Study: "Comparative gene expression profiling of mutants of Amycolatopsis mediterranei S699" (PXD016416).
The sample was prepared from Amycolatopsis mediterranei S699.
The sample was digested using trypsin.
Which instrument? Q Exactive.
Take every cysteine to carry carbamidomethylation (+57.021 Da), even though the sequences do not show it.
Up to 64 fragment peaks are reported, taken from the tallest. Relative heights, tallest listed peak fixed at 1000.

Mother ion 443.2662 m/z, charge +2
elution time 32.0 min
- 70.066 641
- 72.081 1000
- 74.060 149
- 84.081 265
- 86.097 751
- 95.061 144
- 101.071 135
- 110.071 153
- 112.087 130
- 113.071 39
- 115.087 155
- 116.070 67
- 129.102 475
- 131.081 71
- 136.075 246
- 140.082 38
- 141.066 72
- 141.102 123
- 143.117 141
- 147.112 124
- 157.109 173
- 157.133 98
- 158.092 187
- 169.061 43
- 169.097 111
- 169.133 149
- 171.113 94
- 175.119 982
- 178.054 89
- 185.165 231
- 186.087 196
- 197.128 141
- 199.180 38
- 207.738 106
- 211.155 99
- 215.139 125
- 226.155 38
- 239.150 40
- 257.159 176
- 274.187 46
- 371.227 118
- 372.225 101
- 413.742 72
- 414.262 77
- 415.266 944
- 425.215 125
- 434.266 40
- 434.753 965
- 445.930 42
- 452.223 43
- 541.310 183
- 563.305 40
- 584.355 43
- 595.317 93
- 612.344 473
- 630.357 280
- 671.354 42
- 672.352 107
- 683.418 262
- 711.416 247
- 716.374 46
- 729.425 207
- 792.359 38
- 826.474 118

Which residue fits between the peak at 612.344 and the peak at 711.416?
The peaks are 99.072 apart, matching valine (V) with residue mass 99.068.

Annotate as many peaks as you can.
175.119,y1
274.187,y2
630.357,y6
729.425,y7
541.310,b5
612.344,b6
711.416,b7
157.109,y1-18
158.092,y1-17
257.159,y2-17
239.150,b2-17
425.215,b4-17
595.317,b6-17
584.355,a6
683.418,a7
434.266,parent-18^2+
434.753,parent-17^2+
72.081,imm. V
112.087,imm. R-17

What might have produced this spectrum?
RVADVAVR (confidence 99%)

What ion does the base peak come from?
The peak at m/z 72.081 is the ion imm. V, which here means the immonium ion of valine.